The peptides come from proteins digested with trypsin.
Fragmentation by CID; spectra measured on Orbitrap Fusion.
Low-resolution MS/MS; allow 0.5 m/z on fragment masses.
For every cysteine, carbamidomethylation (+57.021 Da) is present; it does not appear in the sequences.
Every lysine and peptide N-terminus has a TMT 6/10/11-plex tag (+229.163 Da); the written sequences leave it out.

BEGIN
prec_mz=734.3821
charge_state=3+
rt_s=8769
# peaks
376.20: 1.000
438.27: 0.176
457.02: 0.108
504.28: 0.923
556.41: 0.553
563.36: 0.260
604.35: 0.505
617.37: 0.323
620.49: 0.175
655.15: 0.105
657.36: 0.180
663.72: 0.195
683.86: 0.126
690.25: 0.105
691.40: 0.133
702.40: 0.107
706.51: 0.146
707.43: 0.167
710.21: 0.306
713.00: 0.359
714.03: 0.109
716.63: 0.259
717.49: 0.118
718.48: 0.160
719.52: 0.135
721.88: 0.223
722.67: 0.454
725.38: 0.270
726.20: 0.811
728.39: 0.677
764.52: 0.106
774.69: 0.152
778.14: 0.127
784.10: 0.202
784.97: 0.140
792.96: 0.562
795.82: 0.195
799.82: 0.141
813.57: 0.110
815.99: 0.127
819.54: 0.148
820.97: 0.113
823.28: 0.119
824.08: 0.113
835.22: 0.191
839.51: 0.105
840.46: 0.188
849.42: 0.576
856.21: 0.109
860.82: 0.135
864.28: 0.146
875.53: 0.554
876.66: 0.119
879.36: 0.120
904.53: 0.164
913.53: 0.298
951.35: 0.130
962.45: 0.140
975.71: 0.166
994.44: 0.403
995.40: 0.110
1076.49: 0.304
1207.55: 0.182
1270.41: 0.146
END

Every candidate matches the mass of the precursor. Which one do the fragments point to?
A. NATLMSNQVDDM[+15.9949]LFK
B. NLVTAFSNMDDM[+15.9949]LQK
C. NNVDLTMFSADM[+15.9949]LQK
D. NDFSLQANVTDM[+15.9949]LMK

Final answer: B, NLVTAFSNMDDM[+15.9949]LQK. How many b and y ions match? 3 for A, 18 for B, 7 for C and 2 for D.

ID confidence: almost certain, 99%
Annotated peaks: {"376.20": "y1", "504.28": "y2", "556.41": "b3", "563.36": "y7++", "604.35": "b9++", "617.37": "y3", "620.49": "y8++", "657.36": "b4", "663.72": "y9++", "710.21": "b11-H2O++", "728.39": "b5", "764.52": "y4 or y11-NH3++", "792.96": "b12++", "823.28": "y12++", "840.46": "b13-H2O++", "849.42": "b13++", "875.53": "b6", "876.66": "b6 13C", "879.36": "y5", "904.53": "b14-H2O++", "913.53": "b14++", "962.45": "b7", "994.44": "y6", "995.40": "y6 13C", "1076.49": "b8", "1207.55": "b9"}